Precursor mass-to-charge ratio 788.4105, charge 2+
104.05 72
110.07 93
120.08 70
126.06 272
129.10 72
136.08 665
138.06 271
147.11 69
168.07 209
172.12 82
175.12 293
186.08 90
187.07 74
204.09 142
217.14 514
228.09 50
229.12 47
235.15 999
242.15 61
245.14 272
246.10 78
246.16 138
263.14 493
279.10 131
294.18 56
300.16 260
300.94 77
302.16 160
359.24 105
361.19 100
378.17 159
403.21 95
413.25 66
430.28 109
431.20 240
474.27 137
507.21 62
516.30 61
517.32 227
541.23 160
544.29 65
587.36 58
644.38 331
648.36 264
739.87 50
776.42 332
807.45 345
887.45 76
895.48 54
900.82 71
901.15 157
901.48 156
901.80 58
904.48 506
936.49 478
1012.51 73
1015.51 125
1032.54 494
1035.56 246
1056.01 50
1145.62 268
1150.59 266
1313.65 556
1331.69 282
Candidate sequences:
- MLGELQQQMSALAR	secure, 99%
Mods: none | Chemical formula: C65H114N20O21S2 | Share of listed intensity explained: 41% | Order not fixed by the main ion series: M1-L2
Peak annotations: 217.14: a2, 904.48: y8, 1032.54: y9, 776.42: y7, 175.12: y1, 1331.69: y12, 245.14: b2, 1145.62: y10, 648.36: y6, 300.16: int LGE, 431.20: b4, 517.32: y5, 302.16: b3, 246.16: y2, 1015.51: y9-NH3, 430.28: y4, 359.24: y3, 403.21: a4, 887.45: y8-NH3, 187.07: int GE, 104.05: imm M, 413.25: int LGEL, 544.29: b5, 242.15: int LQ, 516.30: a5
Probable second peptide in the scan: YVYDVEYGILADR/2 at m/z 788.40, with 263.14: b2, 361.19: y3, 474.27: y4, 541.23: b4, 587.36: y5, 644.38: y6, 807.45: y7, 936.49: y8, 1035.56: y9, 1150.59: y10, 1313.65: y11

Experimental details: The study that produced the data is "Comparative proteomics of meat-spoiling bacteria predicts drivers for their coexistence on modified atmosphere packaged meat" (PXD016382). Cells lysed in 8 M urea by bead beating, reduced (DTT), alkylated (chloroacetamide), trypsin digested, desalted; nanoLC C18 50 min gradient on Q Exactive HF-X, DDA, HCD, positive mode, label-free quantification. Conditions of this sample: material: bacterial cells; medium: meat simulation medium; time: exponential growth phase. Proteolysis was carried out with trypsin. Recorded with HCD fragmentation (instrument: Q Exactive HF-X).